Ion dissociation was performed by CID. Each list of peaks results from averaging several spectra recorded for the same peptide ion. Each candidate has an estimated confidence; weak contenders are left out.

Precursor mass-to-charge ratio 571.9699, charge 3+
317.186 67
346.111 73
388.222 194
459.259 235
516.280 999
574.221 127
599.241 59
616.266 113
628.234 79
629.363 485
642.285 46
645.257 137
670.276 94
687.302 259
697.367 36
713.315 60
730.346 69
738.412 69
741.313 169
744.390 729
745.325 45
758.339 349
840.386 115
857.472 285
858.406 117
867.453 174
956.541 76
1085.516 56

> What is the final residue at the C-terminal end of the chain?
Arginine, written R.

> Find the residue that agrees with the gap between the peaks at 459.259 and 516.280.
The step is 57.021; glycine (G) has residue mass 57.021 and matches it.

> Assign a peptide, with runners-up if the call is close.
- LDIC[+57.0215]NAAVIDLGAAAAR	0.99

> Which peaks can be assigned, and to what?
y3 = 317.186; int(C[+57.0215]NA) = 346.111; y4 = 388.222; y5 = 459.259; y6 = 516.280; b5-17 = 599.241; b5 = 616.266; y7 = 629.363; b6-17 = 670.276; b6 = 687.302; a7 = 730.346; b7-17 = 741.313; y8 = 744.390; b7 = 758.339; b8-17 = 840.386; y9 = 857.472; y10 = 956.541; b10 = 1085.516

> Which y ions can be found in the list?
y3, y4, y5, y6, y7, y8, y9 and y10.

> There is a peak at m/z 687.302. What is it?
You are looking at b6 at m/z 687.302, which corresponds to the first 6 residues (LDICNA), charge 1+.

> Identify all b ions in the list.
b5, b6, b7 and b10.